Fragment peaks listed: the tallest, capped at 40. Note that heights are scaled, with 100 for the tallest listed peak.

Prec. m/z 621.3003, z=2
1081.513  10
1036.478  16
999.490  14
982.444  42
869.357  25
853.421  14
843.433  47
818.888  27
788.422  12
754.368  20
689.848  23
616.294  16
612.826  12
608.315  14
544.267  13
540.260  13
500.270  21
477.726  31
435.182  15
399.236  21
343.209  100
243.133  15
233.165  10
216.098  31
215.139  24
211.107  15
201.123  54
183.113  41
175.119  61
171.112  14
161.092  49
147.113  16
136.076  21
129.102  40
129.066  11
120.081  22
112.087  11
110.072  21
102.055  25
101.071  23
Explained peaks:
161.09: y2 +AA
216.10: b2 +TN
869.36: b7
435.18: b7^2
982.44: b8 +L
1081.51: b9 +V
101.07: immonium Q
102.06: immonium E
110.07: immonium H
Best candidate: TNEQMHQLVAA
Confidence in the match: 0.60

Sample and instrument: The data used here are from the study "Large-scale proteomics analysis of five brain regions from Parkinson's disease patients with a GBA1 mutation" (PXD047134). Material from Homo sapiens was analysed. Sample conditions: material: brain tissue; clinical group: idiopathic Parkinson's disease. Protease used: trypsin. These are HCD spectra acquired on Q Exactive HF.